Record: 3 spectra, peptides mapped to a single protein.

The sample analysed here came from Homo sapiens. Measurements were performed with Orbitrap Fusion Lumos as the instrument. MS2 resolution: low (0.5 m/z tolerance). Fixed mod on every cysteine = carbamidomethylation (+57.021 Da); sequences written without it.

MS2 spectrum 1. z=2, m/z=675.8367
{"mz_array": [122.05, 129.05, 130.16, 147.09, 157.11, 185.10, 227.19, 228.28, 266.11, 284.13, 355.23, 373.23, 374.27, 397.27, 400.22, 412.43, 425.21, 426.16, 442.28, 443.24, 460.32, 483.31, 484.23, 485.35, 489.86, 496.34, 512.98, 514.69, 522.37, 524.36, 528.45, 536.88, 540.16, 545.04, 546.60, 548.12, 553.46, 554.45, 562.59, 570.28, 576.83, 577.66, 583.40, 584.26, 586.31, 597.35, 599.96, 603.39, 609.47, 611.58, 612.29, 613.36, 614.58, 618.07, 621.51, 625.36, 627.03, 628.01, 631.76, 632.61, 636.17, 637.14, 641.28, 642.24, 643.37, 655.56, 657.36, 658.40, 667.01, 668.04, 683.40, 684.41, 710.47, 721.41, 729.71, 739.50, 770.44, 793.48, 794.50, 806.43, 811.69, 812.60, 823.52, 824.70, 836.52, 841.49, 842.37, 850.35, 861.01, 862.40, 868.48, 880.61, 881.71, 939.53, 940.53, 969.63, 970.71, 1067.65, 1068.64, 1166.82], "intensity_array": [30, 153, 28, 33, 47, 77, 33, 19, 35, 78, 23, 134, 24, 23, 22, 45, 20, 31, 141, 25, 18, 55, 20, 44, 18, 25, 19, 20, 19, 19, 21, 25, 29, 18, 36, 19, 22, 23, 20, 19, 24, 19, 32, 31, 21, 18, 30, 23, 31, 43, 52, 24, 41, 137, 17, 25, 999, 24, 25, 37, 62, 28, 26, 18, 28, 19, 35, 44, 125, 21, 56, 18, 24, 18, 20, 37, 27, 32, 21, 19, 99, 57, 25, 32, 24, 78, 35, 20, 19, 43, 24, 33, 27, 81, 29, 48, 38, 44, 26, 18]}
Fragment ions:
mz,ion
147.09,y1 +K
373.23,y3 +PE
540.16,y4 +S(ph)
739.50,y6 +AK
868.48,y7 +E
939.53,y8 +A
1067.65,y9 +K
185.10,b2 +SP
284.13,b3 +V
412.43,b4 +K
483.31,b5 +A
612.29,b6 +E
683.40,b7 +A
811.69,b8 +K
129.05,y1-H2O
355.23,y3-H2O
442.28,y4-H3PO4
570.28,y5-H3PO4
641.28,y6-H3PO4
770.44,y7-H3PO4
841.49,y8-H3PO4
969.63,y9-H3PO4
266.11,b3-H2O
793.48,b8-H2O
880.61,b9-H3PO4
157.11,a2
627.03,precursor-H3PO4^2+
667.01,precursor-H2O^2+
374.27,y3 iso1
443.24,y4-H3PO4 iso1
484.23,b5 iso1
613.36,b6 iso1
684.41,b7 iso1
812.60,b8 iso1
842.37,y8-H3PO4 iso1
940.53,y8 iso1
Assignment: SPVKAEAKS(ph)PEK
Probability: 99%

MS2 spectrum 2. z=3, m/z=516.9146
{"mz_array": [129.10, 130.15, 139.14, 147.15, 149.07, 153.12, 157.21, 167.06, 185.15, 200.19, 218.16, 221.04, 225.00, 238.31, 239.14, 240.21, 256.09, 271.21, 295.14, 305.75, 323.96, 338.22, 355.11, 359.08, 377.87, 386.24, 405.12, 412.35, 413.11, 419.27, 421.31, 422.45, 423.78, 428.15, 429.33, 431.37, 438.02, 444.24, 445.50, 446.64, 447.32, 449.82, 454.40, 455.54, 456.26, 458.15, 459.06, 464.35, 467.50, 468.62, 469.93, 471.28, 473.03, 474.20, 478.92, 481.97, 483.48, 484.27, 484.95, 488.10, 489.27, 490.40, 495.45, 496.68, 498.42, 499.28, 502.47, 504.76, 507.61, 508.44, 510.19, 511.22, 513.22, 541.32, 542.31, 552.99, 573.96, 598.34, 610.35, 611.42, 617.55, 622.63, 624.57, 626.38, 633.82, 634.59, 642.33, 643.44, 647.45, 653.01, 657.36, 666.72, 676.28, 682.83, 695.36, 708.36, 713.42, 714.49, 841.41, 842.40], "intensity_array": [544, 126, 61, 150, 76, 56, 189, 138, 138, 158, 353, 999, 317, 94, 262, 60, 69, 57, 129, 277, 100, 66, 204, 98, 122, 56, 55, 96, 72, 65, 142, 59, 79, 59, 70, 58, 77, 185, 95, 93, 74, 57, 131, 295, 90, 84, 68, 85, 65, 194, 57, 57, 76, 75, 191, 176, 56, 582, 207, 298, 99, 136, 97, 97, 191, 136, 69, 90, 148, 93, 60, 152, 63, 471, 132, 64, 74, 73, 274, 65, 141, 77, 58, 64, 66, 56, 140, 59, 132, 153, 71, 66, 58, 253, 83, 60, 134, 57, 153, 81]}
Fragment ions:
mz,ion
147.15,y1 +K
218.16,y2 +A
444.24,y4 +PE
541.32,y5 +P
708.36,y6 +S(ph)
454.40,y8^2+ +AK
647.45,y11^2+ +KEE
682.83,y12^2+ +A
185.15,b2 +SP
256.09,b3 +A
513.22,b5 +KE
642.33,b6 +E
713.42,b7 +A
841.41,b8 +K
421.31,b8^2+
129.10,y1-H2O
200.19,y2-H2O
610.35,y6-H3PO4
469.93,y9-H3PO4^2+
598.34,y11-H3PO4^2+
633.82,y12-H3PO4^2+
167.06,b2-H2O
695.36,b7-H2O
552.99,b11-H3PO4^2+
617.55,b12-H3PO4^2+
653.01,b13-H3PO4^2+
484.27,precursor-H3PO4^3+
511.22,precursor-H2O^3+
542.31,y5 iso1
611.42,y6-H3PO4 iso1
643.44,b6 iso1
714.49,b7 iso1
842.40,b8 iso1
Assignment: SPAKEEAKS(ph)PPEAK
Probability: 99%

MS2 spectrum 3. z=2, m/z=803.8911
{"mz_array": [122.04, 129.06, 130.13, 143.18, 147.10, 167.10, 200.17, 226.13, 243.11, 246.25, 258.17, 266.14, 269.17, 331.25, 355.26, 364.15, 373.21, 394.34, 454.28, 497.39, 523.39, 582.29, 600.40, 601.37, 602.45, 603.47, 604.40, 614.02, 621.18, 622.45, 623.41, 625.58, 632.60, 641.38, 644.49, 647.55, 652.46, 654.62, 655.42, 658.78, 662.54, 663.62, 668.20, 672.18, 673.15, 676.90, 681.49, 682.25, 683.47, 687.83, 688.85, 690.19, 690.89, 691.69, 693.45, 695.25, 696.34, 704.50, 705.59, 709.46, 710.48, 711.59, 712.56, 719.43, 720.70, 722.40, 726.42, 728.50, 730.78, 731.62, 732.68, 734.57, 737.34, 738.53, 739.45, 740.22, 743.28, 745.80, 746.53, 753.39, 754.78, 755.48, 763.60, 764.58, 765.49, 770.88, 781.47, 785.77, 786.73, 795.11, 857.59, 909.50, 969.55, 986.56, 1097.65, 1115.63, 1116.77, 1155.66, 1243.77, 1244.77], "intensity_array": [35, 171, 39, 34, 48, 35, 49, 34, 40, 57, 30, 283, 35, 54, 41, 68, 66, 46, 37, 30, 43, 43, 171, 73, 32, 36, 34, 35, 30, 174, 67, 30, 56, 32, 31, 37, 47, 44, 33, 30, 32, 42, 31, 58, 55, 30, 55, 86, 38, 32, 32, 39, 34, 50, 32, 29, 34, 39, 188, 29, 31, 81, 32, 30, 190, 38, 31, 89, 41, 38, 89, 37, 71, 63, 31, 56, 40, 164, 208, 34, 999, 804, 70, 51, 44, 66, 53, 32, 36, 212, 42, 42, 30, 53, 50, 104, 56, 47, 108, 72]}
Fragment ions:
mz,ion
147.10,y1 +K
246.25,y2 +V
600.40,y5 +PQE
728.50,y6 +K
857.59,y7 +E
986.56,y8 +E
1115.63,y9 +E
1243.77,y10 +K
622.45,y10^2+
720.70,y12^2+ +PV
364.15,b3 +S(ph)PV
129.06,y1-H2O
710.48,y6-H2O
969.55,y8-NH3
1097.65,y9-H2O
167.10,b2-H3PO4
266.14,b3-H3PO4
394.34,b4-H3PO4
523.39,b5-H3PO4
652.46,b6-H3PO4
781.47,b7-H3PO4
909.50,b8-H3PO4
682.25,b12-H3PO4^2+
711.59,y12-H2O^2+ or y6-NH3
754.78,precursor-H3PO4^2+
795.11,precursor-H2O^2+
601.37,y5 iso1
1116.77,y9 iso1
1244.77,y10 iso1
Assignment: S(ph)PVKEEEKPQEVK
Probability: 99%

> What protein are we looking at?
Neurofilament heavy polypeptide (NEFH, P12036).

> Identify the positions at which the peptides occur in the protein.
SPAKEEAKSPPEAK (552-565), SPVKAEAKSPEK (668-679), SPVKEEEKPQEVK (822-834).

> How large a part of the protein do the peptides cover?
In residues: 39 of 1020, or 4%.